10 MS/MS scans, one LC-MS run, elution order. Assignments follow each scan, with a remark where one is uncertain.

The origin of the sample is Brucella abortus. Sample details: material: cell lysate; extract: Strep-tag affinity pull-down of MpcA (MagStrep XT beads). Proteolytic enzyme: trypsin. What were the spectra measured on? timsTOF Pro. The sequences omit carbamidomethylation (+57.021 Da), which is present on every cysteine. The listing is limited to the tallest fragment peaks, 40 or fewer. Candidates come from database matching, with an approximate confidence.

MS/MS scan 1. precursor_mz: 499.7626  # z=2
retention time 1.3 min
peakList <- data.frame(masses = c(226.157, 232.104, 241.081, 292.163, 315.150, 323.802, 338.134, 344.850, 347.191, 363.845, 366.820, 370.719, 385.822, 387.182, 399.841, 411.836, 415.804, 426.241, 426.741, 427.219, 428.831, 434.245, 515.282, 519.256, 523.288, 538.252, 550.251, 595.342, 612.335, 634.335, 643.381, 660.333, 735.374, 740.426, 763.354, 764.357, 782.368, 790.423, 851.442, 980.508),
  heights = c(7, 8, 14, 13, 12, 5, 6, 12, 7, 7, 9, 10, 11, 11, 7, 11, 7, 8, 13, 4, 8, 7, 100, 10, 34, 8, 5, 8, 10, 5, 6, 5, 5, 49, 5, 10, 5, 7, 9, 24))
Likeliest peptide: EEPKPAEAK, near certain
PTMs: none | Molecular formula: C43H71N11O16 | Precursor mass error: +2.6 ppm | Organism: Brucella abortus | Stretches of unproven order: P5-A6, E7-K9
Assignments: y5 (515.282), y7 (740.426), PKPAE internal (523.288), b2-H2O (241.081), y7^2+ (370.719), b7-NH3 (764.357), y8-H2O^2+ (426.241), y3 (347.191), PK internal (226.157), y6 (643.381), b3-H2O (338.134), b7-H2O (763.354)

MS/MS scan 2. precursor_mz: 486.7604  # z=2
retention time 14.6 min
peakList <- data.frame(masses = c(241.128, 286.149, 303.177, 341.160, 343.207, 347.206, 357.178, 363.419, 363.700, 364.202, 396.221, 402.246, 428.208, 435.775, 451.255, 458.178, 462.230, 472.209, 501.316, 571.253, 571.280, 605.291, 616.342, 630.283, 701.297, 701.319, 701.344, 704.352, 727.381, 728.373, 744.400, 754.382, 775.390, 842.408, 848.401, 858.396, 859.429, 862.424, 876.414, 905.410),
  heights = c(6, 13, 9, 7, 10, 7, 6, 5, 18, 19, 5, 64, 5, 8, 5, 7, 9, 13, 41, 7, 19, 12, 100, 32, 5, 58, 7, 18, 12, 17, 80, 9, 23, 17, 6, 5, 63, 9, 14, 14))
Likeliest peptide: LDQDVVQR, near certain
PTMs: none | Molecular formula: C40H69N13O15 | Precursor mass error: +2.7 ppm | Organism: Brucella abortus | Stretches of unproven order: Q7-R8
Assignments: y5 (616.342), y6 (744.400), y3 (402.246), y7 (859.429), y4 (501.316), b5 (571.280), y6-H2O^2+ (363.700), y7-NH3 (842.408), y2-NH3 (286.149), b4 (472.209), y6-NH3 (727.381), y2 (303.177), b3 (357.178)

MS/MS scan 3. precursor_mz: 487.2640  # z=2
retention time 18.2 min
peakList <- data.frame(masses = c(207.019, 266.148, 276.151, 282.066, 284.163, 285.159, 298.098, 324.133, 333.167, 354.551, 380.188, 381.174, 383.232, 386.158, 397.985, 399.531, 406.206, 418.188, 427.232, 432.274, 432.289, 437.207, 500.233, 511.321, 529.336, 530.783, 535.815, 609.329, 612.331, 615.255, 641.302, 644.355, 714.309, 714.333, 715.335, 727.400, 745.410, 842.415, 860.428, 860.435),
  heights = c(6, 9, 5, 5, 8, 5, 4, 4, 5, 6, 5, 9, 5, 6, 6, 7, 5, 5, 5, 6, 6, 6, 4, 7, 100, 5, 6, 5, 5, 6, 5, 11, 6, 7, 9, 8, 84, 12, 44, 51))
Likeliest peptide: IDTDPSVVK, near certain
PTMs: none | Molecular formula: C42H72N10O16 | Precursor mass error: +0.7 ppm | Organism: Brucella abortus | Stretches of unproven order: S6-K9
Assignments: y5 (529.336), y7 (745.410), y8 (860.435), y8-H2O (842.415), y6 (644.355), PSV-H2O internal (266.148), PSV internal (284.163), y7-H2O (727.400), y5-H2O (511.321), y4 (432.289), PSVV internal (383.232)

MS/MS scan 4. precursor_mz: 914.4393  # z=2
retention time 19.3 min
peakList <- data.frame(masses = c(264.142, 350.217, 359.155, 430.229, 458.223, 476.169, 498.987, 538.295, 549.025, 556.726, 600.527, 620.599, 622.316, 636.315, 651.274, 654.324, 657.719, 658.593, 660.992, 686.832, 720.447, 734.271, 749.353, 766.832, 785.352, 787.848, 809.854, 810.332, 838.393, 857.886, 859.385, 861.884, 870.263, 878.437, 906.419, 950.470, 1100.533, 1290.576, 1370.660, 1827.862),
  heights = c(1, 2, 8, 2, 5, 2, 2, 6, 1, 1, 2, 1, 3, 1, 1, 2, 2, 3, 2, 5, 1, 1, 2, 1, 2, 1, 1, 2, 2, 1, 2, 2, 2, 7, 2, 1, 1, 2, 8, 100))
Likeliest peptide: TQEVPSGHNPQDYVTR, very likely
PTMs: none | Molecular formula: C77H118N24O28 | Precursor mass error: +5.1 ppm | Organism: Brucella abortus | Stretches of unproven order: T1-E3, P5-N9, P10-D12, Y13-R16
Assignments: p (1827.862), y12 (1370.660), b3 (359.155), y7 (878.437), y4 (538.295), b4 (458.223), a4 (430.229), b12 (1290.576)

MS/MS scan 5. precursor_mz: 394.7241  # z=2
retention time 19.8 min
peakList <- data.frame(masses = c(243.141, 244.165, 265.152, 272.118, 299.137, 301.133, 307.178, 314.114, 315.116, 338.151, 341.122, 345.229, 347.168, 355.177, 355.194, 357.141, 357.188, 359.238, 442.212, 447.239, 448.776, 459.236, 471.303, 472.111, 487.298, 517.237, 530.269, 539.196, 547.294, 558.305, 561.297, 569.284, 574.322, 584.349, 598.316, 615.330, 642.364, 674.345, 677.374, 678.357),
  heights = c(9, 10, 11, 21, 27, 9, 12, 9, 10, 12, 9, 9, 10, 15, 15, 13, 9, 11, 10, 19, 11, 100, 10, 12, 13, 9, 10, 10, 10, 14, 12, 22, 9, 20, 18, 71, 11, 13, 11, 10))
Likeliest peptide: FGPQAIR, very likely
PTMs: none | Molecular formula: C36H57N11O9 | Precursor mass error: -0.5 ppm | Organism: Brucella abortus | Stretches of unproven order: F1-G2, A5-R7
Assignments: y5 (584.349), y4 (487.298), y3 (359.238)

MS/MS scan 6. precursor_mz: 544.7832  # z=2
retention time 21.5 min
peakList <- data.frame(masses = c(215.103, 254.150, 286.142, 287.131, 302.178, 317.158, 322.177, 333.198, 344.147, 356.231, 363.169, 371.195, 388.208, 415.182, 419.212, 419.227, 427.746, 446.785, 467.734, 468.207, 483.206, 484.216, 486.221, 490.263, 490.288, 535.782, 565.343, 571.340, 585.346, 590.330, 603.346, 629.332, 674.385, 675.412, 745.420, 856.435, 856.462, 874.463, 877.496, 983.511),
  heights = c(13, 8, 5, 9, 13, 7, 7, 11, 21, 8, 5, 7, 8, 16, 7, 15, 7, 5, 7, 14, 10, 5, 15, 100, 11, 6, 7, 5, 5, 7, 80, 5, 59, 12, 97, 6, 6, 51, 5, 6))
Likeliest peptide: DVEAALASGGAK, near certain
PTMs: none | Molecular formula: C45H77N13O18 | Precursor mass error: +0.8 ppm | Organism: Brucella abortus | Stretches of unproven order: D1-V2, S8-K12
Assignments: y6 (490.263), y9 (745.420), y7 (603.346), y8 (674.385), y10 (874.463), b3 (344.147), b4 (415.182), y5 (419.227), b5 (486.221), b5-H2O (468.207), b2 (215.103), y7^2+ (302.178), VEAA internal (371.195), y10-H2O (856.462), p-H2O^2+ (535.782)

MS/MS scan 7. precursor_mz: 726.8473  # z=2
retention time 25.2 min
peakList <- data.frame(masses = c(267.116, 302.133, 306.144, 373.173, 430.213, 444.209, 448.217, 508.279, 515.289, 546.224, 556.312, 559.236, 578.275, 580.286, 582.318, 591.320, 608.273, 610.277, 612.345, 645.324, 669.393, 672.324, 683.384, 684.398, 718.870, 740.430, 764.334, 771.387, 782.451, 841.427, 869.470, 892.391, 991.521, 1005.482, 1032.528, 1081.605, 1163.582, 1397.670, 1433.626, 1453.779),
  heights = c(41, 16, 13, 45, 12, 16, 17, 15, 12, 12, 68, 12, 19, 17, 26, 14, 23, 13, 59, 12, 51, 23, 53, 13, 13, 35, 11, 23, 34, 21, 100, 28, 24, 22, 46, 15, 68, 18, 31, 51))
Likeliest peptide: SAFAALQEGQM(ox)QR, very likely
PTMs: oxidation on M11 | Molecular formula: C60H97N19O21S | Precursor mass error: -1.8 ppm | Organism: Brucella abortus | Stretches of unproven order: S1-F3, E8-G9, Q10-R13
Assignments: y7 (892.391), b7-NH3 (672.324), y8 (1005.482), y4 (578.275), b5 (448.217), b3 (306.144), b5-H2O (430.213), y6 (764.334)

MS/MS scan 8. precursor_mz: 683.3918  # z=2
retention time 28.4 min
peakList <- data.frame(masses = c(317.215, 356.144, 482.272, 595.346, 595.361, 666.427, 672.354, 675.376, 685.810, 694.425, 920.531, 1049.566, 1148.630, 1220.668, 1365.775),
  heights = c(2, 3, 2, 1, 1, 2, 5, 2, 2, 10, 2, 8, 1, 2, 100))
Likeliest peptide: RVPELVPEEVAK, near certain
PTMs: none | Molecular formula: C61H104N16O19 | Precursor mass error: +2.0 ppm | Organism: Brucella abortus | Stretches of unproven order: R1-E4, P7-E8, A11-K12
Assignments: p (1365.775), b6 (694.425), b9 (1049.566), y6 (672.354), PEE internal (356.144), y3 (317.215), b4 (482.272), b8 (920.531), a6 (666.427), b10 (1148.630), b5 (595.361)

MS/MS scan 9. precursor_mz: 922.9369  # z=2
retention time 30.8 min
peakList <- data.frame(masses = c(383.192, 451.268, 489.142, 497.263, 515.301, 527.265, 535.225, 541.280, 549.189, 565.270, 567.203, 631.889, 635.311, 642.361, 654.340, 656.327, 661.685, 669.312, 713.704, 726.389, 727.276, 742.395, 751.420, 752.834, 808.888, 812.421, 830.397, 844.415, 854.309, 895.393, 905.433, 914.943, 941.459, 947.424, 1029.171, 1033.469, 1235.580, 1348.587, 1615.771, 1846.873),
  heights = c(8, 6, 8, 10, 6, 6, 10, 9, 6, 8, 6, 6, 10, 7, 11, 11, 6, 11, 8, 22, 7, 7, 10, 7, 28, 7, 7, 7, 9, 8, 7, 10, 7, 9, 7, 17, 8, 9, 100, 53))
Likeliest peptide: TGAPGIDISSGVECAPGEK, toss-up
Assignments: y16 (1615.771), y10 (1033.469), y13 (1348.587), PGID internal (383.192), b9 (812.421)

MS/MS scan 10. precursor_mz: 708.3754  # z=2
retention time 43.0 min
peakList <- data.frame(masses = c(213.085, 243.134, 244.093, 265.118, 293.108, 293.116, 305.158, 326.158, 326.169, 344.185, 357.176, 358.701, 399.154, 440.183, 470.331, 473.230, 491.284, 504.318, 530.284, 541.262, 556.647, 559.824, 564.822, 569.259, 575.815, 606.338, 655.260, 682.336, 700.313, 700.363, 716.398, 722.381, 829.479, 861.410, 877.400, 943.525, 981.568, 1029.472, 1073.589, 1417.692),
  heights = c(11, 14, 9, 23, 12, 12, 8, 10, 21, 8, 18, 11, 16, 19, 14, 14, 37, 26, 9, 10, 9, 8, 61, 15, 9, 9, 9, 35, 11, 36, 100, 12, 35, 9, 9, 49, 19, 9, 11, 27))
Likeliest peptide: ETLENLPDFLPK, very likely
PTMs: none | Molecular formula: C65H102N14O21 | Precursor mass error: +1.3 ppm | Organism: Brucella abortus | Stretches of unproven order: E1-L3, P7-D8, F9-K12
Assignments: y6 (716.398), y8 (943.525), b6 (700.363), y7 (829.479), b6-H2O (682.336), y4 (504.318), b3-H2O (326.169), LEN internal (357.176), b5-H2O (569.259), b4 (473.230), LE internal (243.134), b2-H2O (213.085), y6^2+ (358.701), EN internal (244.093), b3 (344.185)